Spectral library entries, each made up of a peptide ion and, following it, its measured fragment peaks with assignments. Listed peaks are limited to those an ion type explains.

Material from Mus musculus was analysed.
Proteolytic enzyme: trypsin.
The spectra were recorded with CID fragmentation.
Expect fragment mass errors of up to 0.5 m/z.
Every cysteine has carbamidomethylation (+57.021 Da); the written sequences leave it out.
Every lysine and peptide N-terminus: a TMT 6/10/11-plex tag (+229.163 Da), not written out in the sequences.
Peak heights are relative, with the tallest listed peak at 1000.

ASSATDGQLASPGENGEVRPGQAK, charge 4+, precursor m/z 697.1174
• 376.25 191 (y1+)
• 377.11 18 (y1+ isotope)
• 475.18 91 (b3+)
• 523.26 327 (y13+++)
• 530.88 470 (b9++)
• 546.27 58 (b4+)
• 552.32 183 (y14+++)
• 566.29 537 (b10++)
• 576.04 84 (y15+++)
• 609.79 490 (b11++)
• 613.69 81 (y16+++)
• 647.16 24 (b5+)
• 735.88 75 (y12++)
• 784.43 1000 (y13++)
• 808.29 167 (b15++)
• 827.99 614 (y14++)
• 854.46 119 (y15-H2O++)
• 863.43 428 (y15++)
• 947.33 104 (b8+)
Posterior probability: 99%

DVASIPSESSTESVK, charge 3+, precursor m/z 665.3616
• 376.33 549 (y1+)
• 377.31 84 (y1+ isotope)
• 475.37 82 (y2+)
• 476.39 19 (y2+ isotope)
• 562.35 101 (y3+)
• 563.41 27 (y3+ isotope)
• 602.29 26 (b4+)
• 643.26 40 (b11-H2O++)
• 652.20 25 (b11++)
• 659.57 111 (precursor-H2O+++)
• 691.22 34 (y4+)
• 692.31 19 (y4+ isotope)
• 707.91 108 (b12-H2O++)
• 715.36 170 (b5+)
• 716.74 96 (b12++)
• 751.50 47 (b13-H2O++)
• 760.61 107 (b13++)
• 801.23 1000 (b14-H2O++)
• 810.19 187 (b14++)
Posterior probability: 99%

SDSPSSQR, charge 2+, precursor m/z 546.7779
• 175.12 46 (y1+)
• 286.05 27 (y2-NH3+)
• 317.29 37 (b1+)
• 414.27 23 (b2-H2O+)
• 432.24 916 (b2+)
• 433.24 58 (b2+ isotope)
• 519.23 140 (b3+)
• 537.85 404 (precursor-H2O++)
• 574.26 80 (y5+)
• 643.24 32 (y6-H2O+)
• 661.36 1000 (y6+)
• 685.20 31 (b5-H2O+)
• 703.25 115 (b5+)
• 704.36 15 (b5+ isotope)
• 772.27 34 (b6-H2O+)
• 776.26 52 (y7+)
• 790.24 95 (b6+)
• 791.23 12 (b6+ isotope)
• 900.38 42 (b7-H2O+)
• 918.48 134 (b7+)
Posterior probability: 99%

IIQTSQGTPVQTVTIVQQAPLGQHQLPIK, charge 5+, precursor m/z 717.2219
• 376.26 464 (y1+)
• 489.15 202 (y2+)
• 586.26 309 (y3+)
• 680.48 1000 (y10++)
• 699.49 455 (y4+)
• 700.35 186 (y4+ isotope)
• 842.43 504 (b14++ or y21+++)
Posterior probability: 98%